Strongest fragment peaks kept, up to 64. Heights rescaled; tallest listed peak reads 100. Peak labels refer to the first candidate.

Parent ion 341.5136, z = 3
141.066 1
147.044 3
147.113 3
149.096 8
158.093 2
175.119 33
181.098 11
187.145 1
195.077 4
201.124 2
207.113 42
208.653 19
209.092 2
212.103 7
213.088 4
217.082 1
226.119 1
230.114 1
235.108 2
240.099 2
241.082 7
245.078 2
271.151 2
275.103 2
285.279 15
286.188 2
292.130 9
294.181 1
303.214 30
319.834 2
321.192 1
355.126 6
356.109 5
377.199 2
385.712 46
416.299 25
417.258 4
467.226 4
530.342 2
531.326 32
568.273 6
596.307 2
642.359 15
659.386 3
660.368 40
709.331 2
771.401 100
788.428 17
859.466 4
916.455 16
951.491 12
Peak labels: y1-NH3 158.09 | y1 175.12 | a2 207.11 | y3^2 208.65 | ED-CO internal 217.08 | b2 235.11 | ED internal 245.08 | y2-NH3 286.19 | YQ internal 292.13 | y2 303.21 | y6-H2O^2 385.71 | y3 416.30 | y4 531.33 | y5-H2O 642.36 | y5 660.37 | y6-NH3 771.40 | y6 788.43 | y7 951.49
Likeliest peptide: AYQEDLKR
Confidence in the match: 0.99
Formula: C44H71N13O15; Explained intensity: 76%; From protein: WW domain-binding protein 4 (Wbp4, Q61048); Residues whose order the peaks leave open: none

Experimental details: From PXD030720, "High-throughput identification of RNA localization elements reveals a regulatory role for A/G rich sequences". In terms of species, the sample is from Mus musculus. Conditions of this sample: material: RNA pull-down eluate from differentiated neuronal cell lysate; extract: desthiobiotinylated RNA affinity purification. Digestion protease: trypsin. Recorded on Q Exactive HF. Fragments with a clear isotope pattern were recalculated as singly charged ions.